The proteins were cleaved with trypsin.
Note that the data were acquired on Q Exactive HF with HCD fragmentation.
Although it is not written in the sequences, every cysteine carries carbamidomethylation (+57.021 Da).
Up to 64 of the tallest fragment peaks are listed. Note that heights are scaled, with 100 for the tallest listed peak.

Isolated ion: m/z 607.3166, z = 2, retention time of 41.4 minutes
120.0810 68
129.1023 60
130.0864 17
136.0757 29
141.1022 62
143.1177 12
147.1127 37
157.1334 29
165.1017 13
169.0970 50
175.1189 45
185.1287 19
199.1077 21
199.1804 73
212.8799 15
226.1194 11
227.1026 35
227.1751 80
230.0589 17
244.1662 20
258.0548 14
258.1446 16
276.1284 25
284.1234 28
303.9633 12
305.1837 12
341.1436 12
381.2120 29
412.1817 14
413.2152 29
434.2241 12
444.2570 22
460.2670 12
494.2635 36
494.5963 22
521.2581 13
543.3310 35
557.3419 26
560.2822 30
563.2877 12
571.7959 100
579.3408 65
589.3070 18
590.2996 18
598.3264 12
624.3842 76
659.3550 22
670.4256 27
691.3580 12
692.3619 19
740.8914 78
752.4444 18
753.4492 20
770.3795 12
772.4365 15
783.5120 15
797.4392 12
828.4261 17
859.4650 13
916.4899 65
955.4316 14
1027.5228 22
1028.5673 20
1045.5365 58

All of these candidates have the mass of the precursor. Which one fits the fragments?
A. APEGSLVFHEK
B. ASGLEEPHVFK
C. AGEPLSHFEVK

Candidate A, APEGSLVFHEK. Looking at matched b and y ions, we get 10 for A, 2 for B and 4 for C.

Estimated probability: 0.99
Fragment ions: 120.0810 imm. F; 129.1023 y1-18; 130.0864 y1-17; 141.1022 a2; 147.1127 y1; 169.0970 b2; 258.1446 y2-18; 284.1234 internal-PEG; 413.2152 y3; 560.2822 y4; 563.2877 y10-17(2+); 571.7959 y10(2+); 659.3550 y5; 772.4365 y6; 859.4650 y7; 916.4899 y8; 1027.5228 y9-18; 1045.5365 y9